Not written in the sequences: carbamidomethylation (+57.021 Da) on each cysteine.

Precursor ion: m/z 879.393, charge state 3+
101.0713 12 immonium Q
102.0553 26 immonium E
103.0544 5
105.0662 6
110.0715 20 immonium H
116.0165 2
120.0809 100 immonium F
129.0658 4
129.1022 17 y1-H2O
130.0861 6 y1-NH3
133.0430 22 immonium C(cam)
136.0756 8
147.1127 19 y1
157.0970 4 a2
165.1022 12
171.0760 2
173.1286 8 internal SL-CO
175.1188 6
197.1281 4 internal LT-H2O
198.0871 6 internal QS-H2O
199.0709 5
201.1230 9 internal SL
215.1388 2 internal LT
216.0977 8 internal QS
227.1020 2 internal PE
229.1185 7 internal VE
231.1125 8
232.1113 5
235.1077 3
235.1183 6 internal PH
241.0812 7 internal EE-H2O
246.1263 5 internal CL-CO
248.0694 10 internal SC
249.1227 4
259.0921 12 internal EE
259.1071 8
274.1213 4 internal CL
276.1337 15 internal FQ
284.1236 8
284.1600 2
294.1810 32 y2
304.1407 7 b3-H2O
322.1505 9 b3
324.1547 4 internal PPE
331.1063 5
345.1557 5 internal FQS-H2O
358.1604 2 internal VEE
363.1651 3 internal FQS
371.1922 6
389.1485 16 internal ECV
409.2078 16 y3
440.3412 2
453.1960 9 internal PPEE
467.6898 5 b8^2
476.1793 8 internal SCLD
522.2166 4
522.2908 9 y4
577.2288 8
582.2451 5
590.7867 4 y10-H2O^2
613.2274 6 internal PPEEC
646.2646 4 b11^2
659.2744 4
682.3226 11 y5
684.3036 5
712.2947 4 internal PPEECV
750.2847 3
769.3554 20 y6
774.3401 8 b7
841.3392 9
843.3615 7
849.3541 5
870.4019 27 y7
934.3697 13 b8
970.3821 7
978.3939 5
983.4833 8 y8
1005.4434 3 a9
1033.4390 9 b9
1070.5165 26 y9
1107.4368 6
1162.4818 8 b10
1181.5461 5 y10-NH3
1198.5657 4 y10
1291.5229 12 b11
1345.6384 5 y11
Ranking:
- SPHPPEECVEEFQSLTSCLDFK, 99%
Molecular formula: C114H170N28O40S2
Calculated mass: 2635.1571 Da
Intensity explained: 79%
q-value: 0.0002
Source protein: Apolipoprotein M (Apom, P14630)
Residues: 152-173
Protein's organism: Rattus norvegicus
Neutral mass: 2635.157 Da

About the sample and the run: The specimen is from Rattus norvegicus. Sample details: method: nanoLC-MS/MS, data-dependent acquisition, label-free. The protein sample was treated with trypsin for digestion.